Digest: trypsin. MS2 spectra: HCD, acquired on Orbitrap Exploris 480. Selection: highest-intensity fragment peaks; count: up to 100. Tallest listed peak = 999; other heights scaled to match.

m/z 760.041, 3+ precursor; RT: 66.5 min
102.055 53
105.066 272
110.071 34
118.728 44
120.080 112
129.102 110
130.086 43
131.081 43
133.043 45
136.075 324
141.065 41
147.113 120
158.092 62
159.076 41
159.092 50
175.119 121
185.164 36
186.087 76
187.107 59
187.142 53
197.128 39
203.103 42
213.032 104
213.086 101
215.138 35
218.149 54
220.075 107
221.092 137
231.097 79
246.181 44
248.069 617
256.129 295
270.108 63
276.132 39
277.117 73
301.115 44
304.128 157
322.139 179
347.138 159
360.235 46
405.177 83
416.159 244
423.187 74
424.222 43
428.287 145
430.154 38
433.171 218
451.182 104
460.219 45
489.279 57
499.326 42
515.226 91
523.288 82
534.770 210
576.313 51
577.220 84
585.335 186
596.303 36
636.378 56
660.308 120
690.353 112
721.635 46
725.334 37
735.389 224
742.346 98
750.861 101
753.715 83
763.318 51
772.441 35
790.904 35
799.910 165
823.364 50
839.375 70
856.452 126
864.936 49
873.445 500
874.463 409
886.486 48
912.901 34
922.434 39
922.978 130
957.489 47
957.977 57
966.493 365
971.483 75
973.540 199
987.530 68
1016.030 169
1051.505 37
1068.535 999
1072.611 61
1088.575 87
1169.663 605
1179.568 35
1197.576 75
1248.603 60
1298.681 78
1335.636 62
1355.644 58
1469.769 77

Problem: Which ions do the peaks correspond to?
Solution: 175.119 y1, 360.235 y3, 489.279 y4, 576.313 y5, 690.353 y6, 973.540 y9, 1072.611 y10, 1169.663 y11, 585.335 y11^2, 1469.769 y14, 735.389 y14^2, 799.910 y15^2, 873.445 y16^2, 922.978 y17^2, 966.493 y18^2, 1016.030 y19^2, 248.069 b2, 347.138 b3, 158.092 y1-NH3, 790.904 y15-H2O^2, 864.936 y16-NH3^2, 957.489 y18-H2O^2, 957.977 y18-NH3^2, 416.159 b4-H2O, 515.226 b5-H2O, 220.075 a2, 186.087 internal AN, 187.107 internal VS, 197.128 internal PV, 277.117 internal FE, 301.115 internal EGN, 430.154 internal EGNE, 102.055 immonium E, 120.080 immonium F, 133.043 immonium C(cam)

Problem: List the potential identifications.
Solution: SC[Carbamidomethyl]VSVFEGNEPVVIANSEGKR
Confidence: very high, 99%

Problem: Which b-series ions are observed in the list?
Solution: b2 and b3.

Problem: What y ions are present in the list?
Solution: y1, y3, y4, y5, y6, y9, y10, y11, y14, y15, y16, y17, y18 and y19.

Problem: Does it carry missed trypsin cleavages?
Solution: Yes; the enzyme missed 1, after K20.

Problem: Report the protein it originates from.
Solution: Chaperone protein DnaK (dnaK, A0A6N2W131, Bacteroides intestinalis), residues 14 to 34.